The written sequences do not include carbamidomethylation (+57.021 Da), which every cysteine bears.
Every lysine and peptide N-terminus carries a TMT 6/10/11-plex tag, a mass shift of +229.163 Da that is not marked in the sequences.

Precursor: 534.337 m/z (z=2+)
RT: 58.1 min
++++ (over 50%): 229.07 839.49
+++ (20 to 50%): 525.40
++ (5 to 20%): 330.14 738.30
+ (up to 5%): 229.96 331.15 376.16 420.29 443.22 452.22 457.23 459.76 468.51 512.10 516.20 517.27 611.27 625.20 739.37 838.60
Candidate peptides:
1. QVPALTPL | 0.98
Modifications: only the fixed ones; Chemical formula: C47[13C]4H87N10[15N]O13; Monoisotopic mass: 1066.6589 Da; Matched intensity: 89%; Species: Homo sapiens; Cleavage: one end was not made by the enzyme
Assignments: 229.07 -> y2; 330.14 -> y3 or a1; 457.23 -> b2; 525.40 -> prec-H2O^2+; 611.27 -> y6; 625.20 -> b4; 738.30 -> b5; 739.37 -> b5 13C; 839.49 -> b6

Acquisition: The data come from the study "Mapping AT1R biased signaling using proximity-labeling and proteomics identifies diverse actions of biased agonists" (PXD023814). Sample origin: Homo sapiens. Experimental condition: material: cells (streptavidin-enriched proximity-labeled proteins); genotype: doxycycline-inducible AT1R-APEX overexpression; extract: biotin-streptavidin enrichment; method: TMT multiplexed labeling, Orbitrap. Peptides were generated by digestion with trypsin. For these spectra the fragmentation method was CID. The fragment scans are low resolution (about ±0.5 m/z).